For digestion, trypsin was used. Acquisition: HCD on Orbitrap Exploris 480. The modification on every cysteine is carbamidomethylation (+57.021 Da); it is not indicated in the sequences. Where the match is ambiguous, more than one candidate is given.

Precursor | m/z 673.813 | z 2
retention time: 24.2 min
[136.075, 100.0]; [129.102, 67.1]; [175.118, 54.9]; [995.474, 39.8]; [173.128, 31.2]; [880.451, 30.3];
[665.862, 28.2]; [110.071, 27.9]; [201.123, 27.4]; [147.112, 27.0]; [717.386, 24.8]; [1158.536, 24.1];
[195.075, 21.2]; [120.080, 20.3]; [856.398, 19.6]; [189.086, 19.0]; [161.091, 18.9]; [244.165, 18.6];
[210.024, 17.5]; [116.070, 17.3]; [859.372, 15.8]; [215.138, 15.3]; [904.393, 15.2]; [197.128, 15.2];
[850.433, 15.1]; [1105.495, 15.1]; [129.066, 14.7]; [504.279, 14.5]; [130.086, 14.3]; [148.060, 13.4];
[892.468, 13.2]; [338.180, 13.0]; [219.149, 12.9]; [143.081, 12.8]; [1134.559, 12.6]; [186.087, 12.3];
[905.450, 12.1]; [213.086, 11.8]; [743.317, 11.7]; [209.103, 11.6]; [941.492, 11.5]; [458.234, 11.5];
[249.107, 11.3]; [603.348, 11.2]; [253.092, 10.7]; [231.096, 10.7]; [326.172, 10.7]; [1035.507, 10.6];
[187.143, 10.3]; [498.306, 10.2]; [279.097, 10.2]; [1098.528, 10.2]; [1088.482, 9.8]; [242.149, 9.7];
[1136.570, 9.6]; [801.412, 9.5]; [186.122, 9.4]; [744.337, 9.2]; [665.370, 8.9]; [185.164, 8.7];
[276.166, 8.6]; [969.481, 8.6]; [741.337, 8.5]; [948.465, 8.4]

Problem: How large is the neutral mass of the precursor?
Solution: By the relation M = (m/z − 1.00728) × 2, M is 1345.611 Da.

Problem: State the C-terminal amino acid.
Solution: Arginine, R.

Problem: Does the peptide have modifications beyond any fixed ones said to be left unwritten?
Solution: No reportable modification.

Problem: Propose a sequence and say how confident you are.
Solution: STYDYNVEVTR
Assignment confidence: very strong

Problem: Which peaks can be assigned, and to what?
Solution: immonium Y (136.075), a2 (161.091), y1 (175.118), b2 (189.086), y2 (276.166), y4 (504.279), y5 (603.348), y6 (717.386), y7 (880.451), y8 (995.474), y9 (1158.536)

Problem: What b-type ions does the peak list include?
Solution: b2.

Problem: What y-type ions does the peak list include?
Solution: y1, y2, y4, y5, y6, y7, y8 and y9.